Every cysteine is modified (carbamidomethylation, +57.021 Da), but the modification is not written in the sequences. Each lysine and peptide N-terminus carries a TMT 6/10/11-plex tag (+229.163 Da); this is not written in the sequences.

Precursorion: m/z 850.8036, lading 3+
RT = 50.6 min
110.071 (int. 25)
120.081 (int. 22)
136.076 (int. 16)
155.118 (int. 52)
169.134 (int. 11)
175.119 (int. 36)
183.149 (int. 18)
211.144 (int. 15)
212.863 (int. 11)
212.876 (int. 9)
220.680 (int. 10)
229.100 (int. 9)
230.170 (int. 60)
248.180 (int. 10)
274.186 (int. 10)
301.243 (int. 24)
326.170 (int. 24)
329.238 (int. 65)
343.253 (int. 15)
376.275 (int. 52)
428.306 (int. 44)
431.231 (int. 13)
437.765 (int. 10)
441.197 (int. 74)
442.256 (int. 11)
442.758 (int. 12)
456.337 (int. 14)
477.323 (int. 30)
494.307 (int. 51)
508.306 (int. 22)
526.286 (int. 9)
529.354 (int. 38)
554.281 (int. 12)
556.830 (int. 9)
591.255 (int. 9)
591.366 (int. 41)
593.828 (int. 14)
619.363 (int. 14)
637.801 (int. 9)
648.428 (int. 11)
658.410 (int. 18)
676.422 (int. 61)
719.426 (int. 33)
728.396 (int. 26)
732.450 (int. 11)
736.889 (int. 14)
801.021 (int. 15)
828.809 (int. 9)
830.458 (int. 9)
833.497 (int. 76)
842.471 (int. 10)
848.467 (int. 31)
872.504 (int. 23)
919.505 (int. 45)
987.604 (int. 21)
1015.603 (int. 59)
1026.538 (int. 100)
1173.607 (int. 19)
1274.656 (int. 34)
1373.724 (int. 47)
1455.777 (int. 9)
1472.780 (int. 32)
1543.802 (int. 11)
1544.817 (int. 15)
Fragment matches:
376.275 y1 +K
477.323 y2 +T
591.366 y3 +N
719.426 y4 +Q
848.467 y5 +E
919.505 y6 +A
343.253 b1 +L
619.363 b3 +FE
732.450 b4 +I
830.458 y5-H2O
1015.603 b7-CH4SO
120.081 imm(F)
230.170 tag ion
Top hit: LFEIM(ox)SIPLNDIAEQNTK [99%]
Chemical formula: C108[13C]8H190N24[15N]2O35S | Error: +2.9 ppm | Share of listed intensity explained: 25% | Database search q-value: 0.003 | From protein: Glycine betaine/L-proline ABC transporter substrate-binding protein ProX (proX, A0A6P1ZF96)

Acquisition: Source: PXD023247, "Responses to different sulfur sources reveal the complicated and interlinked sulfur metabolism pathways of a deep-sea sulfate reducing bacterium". Taxon: Oceanidesulfovibrio marinus. The sample: run type: fraction series; strain: CS1; material: cells. The digestion used trypsin. How were the spectra acquired? On Q Exactive Plus, using HCD.